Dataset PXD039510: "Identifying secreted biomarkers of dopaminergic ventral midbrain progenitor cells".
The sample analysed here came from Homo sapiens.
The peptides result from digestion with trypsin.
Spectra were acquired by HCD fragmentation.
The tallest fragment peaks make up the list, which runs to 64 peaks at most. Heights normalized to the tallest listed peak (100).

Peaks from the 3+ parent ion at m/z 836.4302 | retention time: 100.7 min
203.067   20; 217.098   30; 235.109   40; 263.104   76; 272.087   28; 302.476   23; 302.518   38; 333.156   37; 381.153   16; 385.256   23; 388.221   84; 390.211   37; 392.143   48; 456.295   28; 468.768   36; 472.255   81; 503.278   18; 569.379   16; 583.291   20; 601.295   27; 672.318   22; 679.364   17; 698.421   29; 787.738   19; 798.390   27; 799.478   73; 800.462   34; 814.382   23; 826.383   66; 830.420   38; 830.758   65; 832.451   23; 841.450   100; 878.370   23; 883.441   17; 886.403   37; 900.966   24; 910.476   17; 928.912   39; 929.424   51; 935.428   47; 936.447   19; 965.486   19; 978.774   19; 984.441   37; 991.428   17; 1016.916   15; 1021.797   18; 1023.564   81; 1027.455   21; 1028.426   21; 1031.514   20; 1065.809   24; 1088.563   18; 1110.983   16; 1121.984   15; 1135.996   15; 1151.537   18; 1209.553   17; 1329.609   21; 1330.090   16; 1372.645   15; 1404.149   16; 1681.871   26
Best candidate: FGQLDQHPIDGYLSHTELAPLR
Posterior probability: 99%
Calculated mass: 2506.2605 Da; Error: +3.3 ppm; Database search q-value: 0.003; Protein: SPARC (SPARC, P09486); Species: Homo sapiens; Precursor neutral mass: 2506.269 Da; Order taken from the database: F1-Q3, D5-H7, P8-D10, G11-L13, P20-R22
Peak labels:
mz,ion
841.450,y15(2+)
1023.564,y9
799.478,y7
826.383,b7
830.758,prec-17(3+)
830.420,prec-18(3+)
333.156,b3
468.768,y8(2+)
698.421,y6
456.295,y4
798.390,a7
1681.871,y15
900.966,y16-18(2+)
832.451,y15-18(2+)
385.256,y3
1031.514,y18(2+)
965.486,y17-17(2+)
1151.537,b10
503.278,y9-18(2+)
381.153,int. DQH
569.379,y5